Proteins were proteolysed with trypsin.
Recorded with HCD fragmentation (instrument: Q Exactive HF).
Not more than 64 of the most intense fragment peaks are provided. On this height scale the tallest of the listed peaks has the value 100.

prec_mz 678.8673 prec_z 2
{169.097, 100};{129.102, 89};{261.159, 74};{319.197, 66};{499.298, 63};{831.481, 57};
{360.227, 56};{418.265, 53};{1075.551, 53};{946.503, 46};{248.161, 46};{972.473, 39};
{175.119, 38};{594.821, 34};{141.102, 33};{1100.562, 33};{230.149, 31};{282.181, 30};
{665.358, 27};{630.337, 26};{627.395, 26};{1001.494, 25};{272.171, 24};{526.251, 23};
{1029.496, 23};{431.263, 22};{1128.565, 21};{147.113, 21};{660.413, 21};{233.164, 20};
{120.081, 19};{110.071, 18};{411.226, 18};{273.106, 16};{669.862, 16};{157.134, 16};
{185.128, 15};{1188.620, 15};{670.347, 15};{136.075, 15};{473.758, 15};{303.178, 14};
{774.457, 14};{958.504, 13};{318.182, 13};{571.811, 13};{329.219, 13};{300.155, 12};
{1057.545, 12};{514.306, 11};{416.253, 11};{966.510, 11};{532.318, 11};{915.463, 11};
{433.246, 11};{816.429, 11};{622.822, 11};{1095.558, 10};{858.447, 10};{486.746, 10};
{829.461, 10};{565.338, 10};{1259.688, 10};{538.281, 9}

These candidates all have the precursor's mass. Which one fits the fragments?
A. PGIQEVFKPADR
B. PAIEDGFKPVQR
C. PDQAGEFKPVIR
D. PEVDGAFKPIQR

B (PAIEDGFKPVQR).

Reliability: very high
Fragment assignments: 120.081 = imm F | 141.102 = a2 | 157.134 = internal AI-CO | 169.097 = b2 | 175.119 = y1 | 185.128 = internal AI | 282.181 = b3 | 303.178 = y2 | 411.226 = b4 | 416.253 = y7²⁺ | 473.758 = y8²⁺ | 499.298 = y4 | 526.251 = b5 | 538.281 = y9²⁺ | 594.821 = y10²⁺ | 627.395 = y5 | 630.337 = y11²⁺ | 669.862 = prec-H2O²⁺ | 670.347 = prec-NH3²⁺ | 774.457 = y6 | 831.481 = y7 | 858.447 = b8 | 946.503 = y8 | 1057.545 = y9-H2O | 1075.551 = y9 | 1188.620 = y10 | 1259.688 = y11